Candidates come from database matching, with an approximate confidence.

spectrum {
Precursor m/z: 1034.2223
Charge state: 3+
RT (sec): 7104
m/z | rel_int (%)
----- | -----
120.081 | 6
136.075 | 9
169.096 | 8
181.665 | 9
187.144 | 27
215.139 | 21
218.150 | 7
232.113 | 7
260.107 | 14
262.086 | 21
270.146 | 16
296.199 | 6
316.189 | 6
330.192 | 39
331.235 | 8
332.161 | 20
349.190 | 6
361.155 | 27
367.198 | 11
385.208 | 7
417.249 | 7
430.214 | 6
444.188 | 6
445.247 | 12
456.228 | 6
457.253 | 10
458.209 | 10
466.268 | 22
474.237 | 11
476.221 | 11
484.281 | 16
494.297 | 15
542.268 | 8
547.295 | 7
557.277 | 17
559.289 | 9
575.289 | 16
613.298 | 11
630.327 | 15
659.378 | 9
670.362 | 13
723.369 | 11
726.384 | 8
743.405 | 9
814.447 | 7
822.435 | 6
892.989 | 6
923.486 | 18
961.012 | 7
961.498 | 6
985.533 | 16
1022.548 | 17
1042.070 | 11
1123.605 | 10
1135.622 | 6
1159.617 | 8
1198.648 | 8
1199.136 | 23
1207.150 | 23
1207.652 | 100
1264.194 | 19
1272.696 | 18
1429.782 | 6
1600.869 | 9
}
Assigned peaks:
218.150  y(2)
331.235  y(3)
494.297  y(4)
723.369  y(6)
822.435  y(7)
923.486  y(8)
1022.548  y(9)
1135.622  y(10)
1272.696  y(11)
1207.150  y(23)(2+)
215.139  b(2)
316.189  b(3)
476.221  b(4)
575.289  b(5)
1198.648  y(23)-17(2+)
458.209  b(4)-18
557.277  b(5)-18
670.362  b(6)-18
187.144  a(2)
547.295  a(5)
332.161  PAY internal
361.155  TC[Carbamidomethyl]V internal
445.247  LPAY internal
474.237  LTC[Carbamidomethyl]V internal
559.289  PAYLN internal
630.327  PAYLNA internal
136.075  Imm-Y
Assignment: TLTC[Carbamidomethyl]VLPAYLNALAGNGVHIVTVNDYLAK (almost certain, 99%)
Modified residues: carbamidomethylation on C4; Formula: C140H226N36O41S; Calculated mass: 3099.6427 Da; Bonds covered: 14 of 28; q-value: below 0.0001; Taxon: Mycobacterium tuberculosis; Residues whose order the peaks leave open: T1-L2, P7-V18, N24-D25, A28-K29

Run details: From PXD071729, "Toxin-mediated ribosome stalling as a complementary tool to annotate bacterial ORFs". Derived from Mycobacterium tuberculosis H37Rv. Proteins were proteolysed with trypsin. These spectra were measured on Orbitrap Eclipse.